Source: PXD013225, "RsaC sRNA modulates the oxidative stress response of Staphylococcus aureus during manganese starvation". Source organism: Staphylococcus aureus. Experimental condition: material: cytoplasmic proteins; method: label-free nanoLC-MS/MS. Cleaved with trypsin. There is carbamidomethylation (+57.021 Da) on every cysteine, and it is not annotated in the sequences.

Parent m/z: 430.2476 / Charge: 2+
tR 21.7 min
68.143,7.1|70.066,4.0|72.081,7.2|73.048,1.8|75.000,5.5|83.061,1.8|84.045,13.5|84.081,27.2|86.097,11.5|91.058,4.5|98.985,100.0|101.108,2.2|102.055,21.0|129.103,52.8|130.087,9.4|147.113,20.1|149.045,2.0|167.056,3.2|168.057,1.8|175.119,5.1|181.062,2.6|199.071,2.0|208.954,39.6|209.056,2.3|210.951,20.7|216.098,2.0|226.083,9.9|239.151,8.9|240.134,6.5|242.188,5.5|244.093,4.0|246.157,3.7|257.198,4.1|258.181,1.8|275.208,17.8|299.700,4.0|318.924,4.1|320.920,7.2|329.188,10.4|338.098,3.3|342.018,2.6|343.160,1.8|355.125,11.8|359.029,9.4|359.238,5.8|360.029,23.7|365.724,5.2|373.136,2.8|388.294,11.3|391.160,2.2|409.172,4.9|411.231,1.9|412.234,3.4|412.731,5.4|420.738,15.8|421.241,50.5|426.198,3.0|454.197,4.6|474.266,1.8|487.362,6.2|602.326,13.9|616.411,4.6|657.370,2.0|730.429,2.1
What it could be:
#1 ENEVIKK: confident
Modified residues: none
Formula: C37H66N10O13
Precursor error: -0.5 ppm
Bond coverage: 6 of 6
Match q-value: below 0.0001
Measured neutral mass: 858.481 Da
Ion assignments: 147.11 (y1+); 275.21 (y2+); 388.29 (y3+); 487.36 (y4+); 616.41 (y5+); 365.72 (y6++); 244.09 (b2+); 373.14 (b3+); 129.10 (y1-H2O+); 130.09 (y1-NH3+); 257.20 (y2-H2O+); 258.18 (y2-NH3+); 299.70 (y5-H2O++); 226.08 (b2-H2O+); 355.13 (b3-H2O+); 454.20 (b4-H2O+); 102.06 (a1+); 216.10 (a2+); 421.24 (parent-H2O++); 343.16 (int(NEV)); 72.08 (V immonium); 84.05 (E-H2O immonium); 84.08 (K-NH3 immonium); 86.10 (L/I immonium); 101.11 (K immonium)